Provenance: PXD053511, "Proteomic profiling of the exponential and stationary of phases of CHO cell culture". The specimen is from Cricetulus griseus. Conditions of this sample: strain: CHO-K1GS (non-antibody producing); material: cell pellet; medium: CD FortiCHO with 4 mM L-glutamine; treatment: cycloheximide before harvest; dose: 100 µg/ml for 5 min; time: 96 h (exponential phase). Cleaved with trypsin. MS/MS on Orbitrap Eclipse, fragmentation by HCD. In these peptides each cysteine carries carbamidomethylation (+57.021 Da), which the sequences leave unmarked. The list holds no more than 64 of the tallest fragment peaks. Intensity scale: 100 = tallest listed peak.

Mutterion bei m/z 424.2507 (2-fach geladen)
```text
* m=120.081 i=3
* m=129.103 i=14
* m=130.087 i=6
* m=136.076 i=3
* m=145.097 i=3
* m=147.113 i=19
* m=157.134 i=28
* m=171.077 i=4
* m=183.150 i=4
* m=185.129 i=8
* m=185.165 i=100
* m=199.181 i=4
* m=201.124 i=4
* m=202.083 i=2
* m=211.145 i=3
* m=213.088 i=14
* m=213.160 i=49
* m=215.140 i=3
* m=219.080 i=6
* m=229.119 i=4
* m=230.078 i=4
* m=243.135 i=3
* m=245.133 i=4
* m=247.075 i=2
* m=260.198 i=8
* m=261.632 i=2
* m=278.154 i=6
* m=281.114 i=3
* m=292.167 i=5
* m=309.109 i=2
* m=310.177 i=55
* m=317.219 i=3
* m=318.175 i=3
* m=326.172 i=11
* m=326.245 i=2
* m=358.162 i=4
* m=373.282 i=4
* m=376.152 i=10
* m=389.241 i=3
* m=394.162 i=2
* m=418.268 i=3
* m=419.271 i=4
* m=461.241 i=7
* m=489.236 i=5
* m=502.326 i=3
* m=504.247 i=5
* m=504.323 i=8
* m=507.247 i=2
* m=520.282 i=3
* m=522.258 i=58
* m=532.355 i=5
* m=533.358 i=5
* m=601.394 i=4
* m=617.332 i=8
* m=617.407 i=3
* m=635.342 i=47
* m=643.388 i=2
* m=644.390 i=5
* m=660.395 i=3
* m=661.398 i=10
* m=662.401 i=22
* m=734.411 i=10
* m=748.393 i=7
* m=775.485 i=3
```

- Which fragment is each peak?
  129.103: y1-H2O
130.087: y1-NH3
136.076: immonium Y
147.113: y1
183.150: int. LP-CO
185.165: a2
211.145: int. LP
213.088: int. PD
213.160: b2
261.632: y4++
292.167: y2-H2O
310.177: y2
318.175: y5++
326.172: int. LPD
326.245: b3
376.152: int. PDY
489.236: int. LPDY
504.247: y4-H2O
522.258: y4
617.332: y5-H2O
635.342: y5
734.411: y6

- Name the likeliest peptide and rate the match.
  1. LVLPDYK [0.98]